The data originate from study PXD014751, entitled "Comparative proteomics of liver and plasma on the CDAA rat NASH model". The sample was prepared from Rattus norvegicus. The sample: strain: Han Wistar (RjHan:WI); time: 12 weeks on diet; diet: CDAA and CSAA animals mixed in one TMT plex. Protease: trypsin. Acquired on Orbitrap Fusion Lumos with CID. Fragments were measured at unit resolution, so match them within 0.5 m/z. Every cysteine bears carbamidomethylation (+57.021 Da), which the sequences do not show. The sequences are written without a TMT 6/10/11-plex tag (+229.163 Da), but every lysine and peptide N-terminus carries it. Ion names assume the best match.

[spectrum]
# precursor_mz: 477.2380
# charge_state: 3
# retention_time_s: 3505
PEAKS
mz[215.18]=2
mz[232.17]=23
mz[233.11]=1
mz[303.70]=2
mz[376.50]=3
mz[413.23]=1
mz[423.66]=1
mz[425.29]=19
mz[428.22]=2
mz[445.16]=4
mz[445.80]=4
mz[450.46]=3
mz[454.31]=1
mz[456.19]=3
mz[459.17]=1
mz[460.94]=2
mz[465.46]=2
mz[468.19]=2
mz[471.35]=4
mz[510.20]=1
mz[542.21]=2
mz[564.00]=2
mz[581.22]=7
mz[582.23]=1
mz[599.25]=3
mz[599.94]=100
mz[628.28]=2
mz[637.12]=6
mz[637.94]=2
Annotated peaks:
* 232.17 = y2+
* 303.70 = b3++
* 425.29 = b5++
* 460.94 = b6++
* 471.35 = parent-H2O+++
* 581.22 = y5+
* 582.23 = y5+ isotope
* 599.94 = b8++
* 628.28 = b9++
Plausible peptides:
1) GYRQDAYDGR: 99%
Chemical formula: C58[13C]4H93N18[15N]O20
Share of listed intensity explained: 78%
Cleavages seen: 5 of 9
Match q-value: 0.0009
Observed mass: 1428.692 Da